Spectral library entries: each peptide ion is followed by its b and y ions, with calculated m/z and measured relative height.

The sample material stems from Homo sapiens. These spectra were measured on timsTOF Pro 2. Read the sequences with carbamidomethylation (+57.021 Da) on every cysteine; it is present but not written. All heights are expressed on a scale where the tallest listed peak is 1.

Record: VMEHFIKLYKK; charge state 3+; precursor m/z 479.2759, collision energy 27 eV
  497.218 (0.29) b4
  538.834 (0.83) y8^2
  603.356 (0.95) y9^2
  668.876 (0.88) y10^2
  679.450 (1.00) y5
  792.534 (0.63) y6
  939.603 (0.54) y7

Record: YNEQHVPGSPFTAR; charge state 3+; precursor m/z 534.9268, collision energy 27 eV
  278.114 (0.50) b2
  347.204 (0.50) y3
  416.719 (0.68) y8^2
  466.253 (0.49) y9^2
  591.325 (0.42) y5
  663.333 (0.53) y12^2
  672.274 (0.53) b5
  678.357 (0.91) y6
  720.355 (0.46) y13^2
  771.342 (0.77) b6
  832.431 (1.00) y8
  931.500 (0.49) y9
  1012.448 (0.29) b9

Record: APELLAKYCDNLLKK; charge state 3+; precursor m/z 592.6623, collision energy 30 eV
  524.308 (0.63) b5
  591.321 (0.52) y9^2
  626.840 (0.56) y10^2
  683.382 (0.64) y11^2
  739.924 (1.00) y12^2
  804.445 (0.46) y13^2
  852.971 (0.84) y14^2

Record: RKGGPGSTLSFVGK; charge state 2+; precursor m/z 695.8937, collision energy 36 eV
  303.203 (1.00) y3
  399.246 (0.45) b4
  553.320 (0.63) b6
  741.400 (0.30) b8
  854.484 (0.80) b9
  895.488 (0.33) y9
  941.516 (0.47) b10
  1088.585 (0.36) b11
  1187.653 (0.36) b12
  1234.679 (0.36) y13
  1244.675 (0.92) b13

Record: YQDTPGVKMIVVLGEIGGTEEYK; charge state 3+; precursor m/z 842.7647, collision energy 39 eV
  407.156 (0.62) b3
  508.204 (0.57) b4
  605.257 (0.47) b5
  666.355 (0.67) b12^2
  961.519 (0.22) y18^2
  1010.045 (1.00) y19^2
  1060.569 (0.41) y20^2
  1109.059 (0.35) b21^2
  1118.083 (0.77) y21^2
  1182.112 (0.44) y22^2
  1294.652 (0.43) y12

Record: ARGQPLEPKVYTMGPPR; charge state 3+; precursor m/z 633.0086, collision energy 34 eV
  413.226 (0.70) b4
  426.246 (0.72) y4
  538.814 (0.97) b10^2
  557.286 (0.43) y5
  573.310 (0.30) y10^2
  623.362 (0.19) b6
  658.334 (0.60) y6
  670.870 (0.59) b12^2
  742.900 (0.80) y13^2
  752.405 (1.00) b7
  821.397 (0.89) y7
  849.458 (0.36) b8
  920.466 (0.34) y8
  1048.561 (0.34) y9
  1076.621 (0.38) b10
  1145.614 (0.28) y10